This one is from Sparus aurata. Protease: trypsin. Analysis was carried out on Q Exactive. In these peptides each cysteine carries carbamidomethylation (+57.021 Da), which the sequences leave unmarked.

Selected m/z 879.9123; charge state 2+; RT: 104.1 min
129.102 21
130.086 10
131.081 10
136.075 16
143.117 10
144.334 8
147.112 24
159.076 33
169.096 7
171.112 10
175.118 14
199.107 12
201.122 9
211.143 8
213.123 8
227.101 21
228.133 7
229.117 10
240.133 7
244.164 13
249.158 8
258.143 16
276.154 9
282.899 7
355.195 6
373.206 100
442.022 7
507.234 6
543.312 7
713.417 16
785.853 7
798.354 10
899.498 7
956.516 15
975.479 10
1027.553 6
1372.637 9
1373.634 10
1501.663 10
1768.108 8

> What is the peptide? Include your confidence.
SAVEDDDAGWGLGIPEK
ID confidence: 99%

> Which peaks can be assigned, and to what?
129.102 [y1-H2O], 130.086 [y1-NH3], 131.081 [a2], 143.117 [internal-AV-CO], 147.112 [y1], 159.076 [b2], 171.112 [internal-AV], 199.107 [internal-PE-CO], 201.122 [internal-VE-CO], 211.143 [internal-IP], 227.101 [internal-PE], 228.133 [internal-GLG], 229.117 [internal-VE], 240.133 [b3-H2O], 258.143 [b3], 276.154 [y2], 355.195 [y3-H2O], 373.206 [y3], 543.312 [y5], 713.417 [y7], 899.498 [y8], 956.516 [y9], 1027.553 [y10], 1372.637 [y13], 1373.634 [y13 isotope], 1501.663 [y14]